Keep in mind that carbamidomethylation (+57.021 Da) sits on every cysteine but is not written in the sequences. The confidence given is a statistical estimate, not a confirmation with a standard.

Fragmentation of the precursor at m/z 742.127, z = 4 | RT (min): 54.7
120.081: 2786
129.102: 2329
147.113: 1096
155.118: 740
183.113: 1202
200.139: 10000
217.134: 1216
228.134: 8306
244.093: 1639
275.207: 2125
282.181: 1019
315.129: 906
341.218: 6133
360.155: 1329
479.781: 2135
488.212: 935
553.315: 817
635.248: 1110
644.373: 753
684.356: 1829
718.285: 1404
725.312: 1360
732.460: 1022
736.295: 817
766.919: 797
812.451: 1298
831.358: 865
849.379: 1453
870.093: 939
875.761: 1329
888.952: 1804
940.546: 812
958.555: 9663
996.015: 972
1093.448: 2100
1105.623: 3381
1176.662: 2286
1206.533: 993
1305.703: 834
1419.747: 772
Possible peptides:
1) NLIPFDQM[+15.9949]TIEDLNEAFPETKLDKK (99%)
Mods: oxidation on M8 | Molecular formula: C132H209N31O44S | Monoisotopic mass: 2964.4790 Da | From protein: ATP synthase peripheral stalk subunit d, mitochondrial (ATP5PD, O75947) | Neutral mass: 2964.479 Da | Residues the ladder does not order: N1-L2, P4-M8, T9-I10, E11-D12, P18-E19, T20-D23
Explained peaks:
120.081: 2786 "immonium F"
129.102: 2329 "y1-18"
147.113: 1096 "y1"
155.118: 740 "?"
183.113: 1202 "?"
200.139: 10000 "a2"
217.134: 1216 "?"
228.134: 8306 "b2"
244.093: 1639 "int DQ"
275.207: 2125 "y2"
282.181: 1019 "?"
315.129: 906 "int NEA"
341.218: 6133 "b3"
360.155: 1329 "int PFD"
479.781: 2135 "y8(2+)"
488.212: 935 "int PFDQ"
553.315: 817 "y9(2+)"
635.248: 1110 "int PFDQM[+15.9949]"
644.373: 753 "?"
684.356: 1829 "int PETKLD"
718.285: 1404 "?"
725.312: 1360 "?"
732.460: 1022 "y6"
736.295: 817 "int PFDQM[+15.9949]T"
766.919: 797 "y13(2+)"
812.451: 1298 "?"
831.358: 865 "?"
849.379: 1453 "?"
870.093: 939 "?"
875.761: 1329 "y22(3+)"
888.952: 1804 "y15(2+)"
940.546: 812 "y8-18"
958.555: 9663 "y8"
996.015: 972 "y17(2+)"
1093.448: 2100 "?"
1105.623: 3381 "y9"
1176.662: 2286 "y10"
1206.533: 993 "?"
1305.703: 834 "y11"
1419.747: 772 "y12"

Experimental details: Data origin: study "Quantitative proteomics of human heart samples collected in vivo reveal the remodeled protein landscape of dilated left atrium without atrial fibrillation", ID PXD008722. The sample originates from Homo sapiens. Recorded for this sample: material: right atrium biopsy; clinical group: mitral valve regurgitation; fraction: 10. Enzyme: trypsin. Instrument and fragmentation method: Q Exactive, HCD.